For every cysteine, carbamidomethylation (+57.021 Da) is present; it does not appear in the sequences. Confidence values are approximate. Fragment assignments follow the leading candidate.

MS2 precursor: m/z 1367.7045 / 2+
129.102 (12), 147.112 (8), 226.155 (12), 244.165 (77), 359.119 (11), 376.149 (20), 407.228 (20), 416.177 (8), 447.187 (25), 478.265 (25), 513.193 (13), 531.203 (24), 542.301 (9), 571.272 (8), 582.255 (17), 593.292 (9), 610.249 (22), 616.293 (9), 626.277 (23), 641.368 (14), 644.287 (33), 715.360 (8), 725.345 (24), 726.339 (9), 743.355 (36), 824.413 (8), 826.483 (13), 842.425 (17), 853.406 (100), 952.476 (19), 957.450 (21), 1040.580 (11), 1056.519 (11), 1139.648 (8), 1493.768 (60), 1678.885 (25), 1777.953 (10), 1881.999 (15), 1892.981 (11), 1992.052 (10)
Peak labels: 853.406 y7; 244.165 y2; 1493.768 y13; 743.355 b7; 644.287 b6; 478.265 y4; 1678.885 y15; 447.187 internal PYDA; 531.203 b5; 725.345 b7-H2O; 626.277 b6-H2O; 610.249 internal PYDAY; 957.450 b9; 407.228 y3; 376.149 internal PYD; 952.476 y8; 842.425 b8; 1881.999 b18; 641.368 internal PLTMVV; 513.193 b5-H2O; 226.155 y2-H2O; 129.102 y1-H2O; 1892.981 y17; 1056.519 b10; 359.119 internal DQD; 1777.953 y16; 1992.052 y18; 542.301 internal PLTMV; 593.292 y5; 616.293 a6; 824.413 b8-H2O; 147.112 y1; 715.360 a7; 416.177 b4
Hits:
#1 TADQDLVVDVGKPLTMVVPYDAYPK (almost certain, 99%)
Bond coverage: 15 of 24
Protein's organism: Homo sapiens
Residues whose order the peaks leave open: T1-Q4, G11-K12, P13-V17, P19-Y20

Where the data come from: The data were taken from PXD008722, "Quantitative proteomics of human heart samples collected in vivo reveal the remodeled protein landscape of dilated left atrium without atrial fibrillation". Biological source: Homo sapiens. Enzyme: trypsin. Setup: Q Exactive, HCD.